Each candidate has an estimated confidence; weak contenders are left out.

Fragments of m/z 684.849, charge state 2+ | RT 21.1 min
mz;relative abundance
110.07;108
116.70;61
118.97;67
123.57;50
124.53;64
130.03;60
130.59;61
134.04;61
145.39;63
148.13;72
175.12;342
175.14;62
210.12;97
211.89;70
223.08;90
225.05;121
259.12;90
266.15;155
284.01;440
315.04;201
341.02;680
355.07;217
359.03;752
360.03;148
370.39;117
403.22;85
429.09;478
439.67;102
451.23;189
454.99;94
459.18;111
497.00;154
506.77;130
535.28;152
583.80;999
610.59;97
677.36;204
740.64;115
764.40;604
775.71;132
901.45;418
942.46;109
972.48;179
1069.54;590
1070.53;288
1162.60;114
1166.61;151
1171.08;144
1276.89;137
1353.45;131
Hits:
1. TTPPAHSSSNTIR | 99%
Chemical formula: C56H93N19O21
Bond coverage: 7 of 12
Protein match: Spindle assembly abnormal protein 6 homolog (SASS6, Q6UVJ0)
Species: Homo sapiens
Order not shown by the fragments: S8-I12
Interpreted peaks: 110.07 [H immonium]; 175.12 [y1]; 266.15 [internal PPA]; 451.23 [y8²⁺]; 535.28 [y10²⁺]; 583.80 [y11²⁺]; 677.36 [y6]; 764.40 [y7]; 901.45 [y8]; 972.48 [y9]; 1069.54 [y10]; 1166.61 [y11]

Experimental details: Sample source (organism): Homo sapiens. Fragmentation type: HCD.